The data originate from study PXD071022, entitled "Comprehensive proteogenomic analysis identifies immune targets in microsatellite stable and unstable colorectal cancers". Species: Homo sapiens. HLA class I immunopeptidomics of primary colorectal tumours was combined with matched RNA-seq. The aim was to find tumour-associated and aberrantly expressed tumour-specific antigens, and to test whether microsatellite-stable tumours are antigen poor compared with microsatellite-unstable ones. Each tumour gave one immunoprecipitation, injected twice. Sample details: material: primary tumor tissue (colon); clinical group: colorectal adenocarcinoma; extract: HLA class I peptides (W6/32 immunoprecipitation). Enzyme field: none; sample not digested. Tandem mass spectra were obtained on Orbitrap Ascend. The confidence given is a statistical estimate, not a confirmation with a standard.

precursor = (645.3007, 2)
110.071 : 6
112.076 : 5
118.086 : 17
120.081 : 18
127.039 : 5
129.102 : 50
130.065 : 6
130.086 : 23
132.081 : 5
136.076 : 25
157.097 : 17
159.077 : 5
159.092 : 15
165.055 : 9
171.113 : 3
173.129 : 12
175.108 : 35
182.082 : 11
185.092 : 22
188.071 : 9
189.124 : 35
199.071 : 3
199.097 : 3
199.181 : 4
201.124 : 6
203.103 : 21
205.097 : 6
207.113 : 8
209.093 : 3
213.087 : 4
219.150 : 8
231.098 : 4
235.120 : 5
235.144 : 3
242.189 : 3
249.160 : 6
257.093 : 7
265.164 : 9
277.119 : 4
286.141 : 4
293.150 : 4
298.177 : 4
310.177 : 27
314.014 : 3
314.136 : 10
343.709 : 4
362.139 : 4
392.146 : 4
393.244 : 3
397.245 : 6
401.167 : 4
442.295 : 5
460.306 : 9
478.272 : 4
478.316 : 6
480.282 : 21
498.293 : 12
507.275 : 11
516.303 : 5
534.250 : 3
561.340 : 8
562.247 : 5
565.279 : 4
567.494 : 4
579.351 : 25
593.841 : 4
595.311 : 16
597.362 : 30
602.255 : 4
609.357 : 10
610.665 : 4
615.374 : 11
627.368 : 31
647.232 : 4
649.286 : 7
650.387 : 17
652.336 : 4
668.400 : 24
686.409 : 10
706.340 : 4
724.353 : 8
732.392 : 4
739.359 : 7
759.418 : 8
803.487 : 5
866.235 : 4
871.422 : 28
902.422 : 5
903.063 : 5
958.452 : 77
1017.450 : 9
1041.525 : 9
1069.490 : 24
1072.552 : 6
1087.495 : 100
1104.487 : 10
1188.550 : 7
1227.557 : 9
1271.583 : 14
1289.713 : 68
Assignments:
120.081  Imm-F
136.076  Imm-Y
175.108  a2
182.082  y1
185.092  b2-H2O
203.103  b2
286.141  int. DGL
293.150  y2-NH3
310.177  y2
314.136  b3-H2O
392.146  int. FED
401.167  b4-H2O
480.282  y4
595.311  y5
706.340  y6-H2O
724.353  y6
871.422  y7
958.452  y8
1069.490  y9-H2O
1087.495  y9
1188.550  y10
Ranking:
* TTESFEDGLKY (firm)
Modifications: none
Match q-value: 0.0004
Taxon: Homo sapiens
Precursor neutral mass: 1288.587 Da
Residues the ladder does not order: G8-L9